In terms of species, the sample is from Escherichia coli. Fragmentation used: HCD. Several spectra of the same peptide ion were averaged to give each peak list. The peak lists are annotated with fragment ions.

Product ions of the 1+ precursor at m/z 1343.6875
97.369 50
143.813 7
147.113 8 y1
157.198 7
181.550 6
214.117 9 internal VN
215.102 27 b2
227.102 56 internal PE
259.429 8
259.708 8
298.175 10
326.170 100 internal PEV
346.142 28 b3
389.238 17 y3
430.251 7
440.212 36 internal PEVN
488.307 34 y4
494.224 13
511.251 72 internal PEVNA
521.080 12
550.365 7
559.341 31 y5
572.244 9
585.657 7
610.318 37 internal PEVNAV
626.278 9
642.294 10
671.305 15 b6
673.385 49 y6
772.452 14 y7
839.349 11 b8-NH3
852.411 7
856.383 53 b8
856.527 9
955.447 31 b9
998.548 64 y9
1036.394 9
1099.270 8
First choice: DVMPEVNAVLEK, high, 99%
Molecular formula: C58H98N14O20S | Bond coverage: 8 of 11 | Protein: Glucose-6-phosphate isomerase (pgi, P0A6T1) | Protein positions: 115-126 | Species: Escherichia coli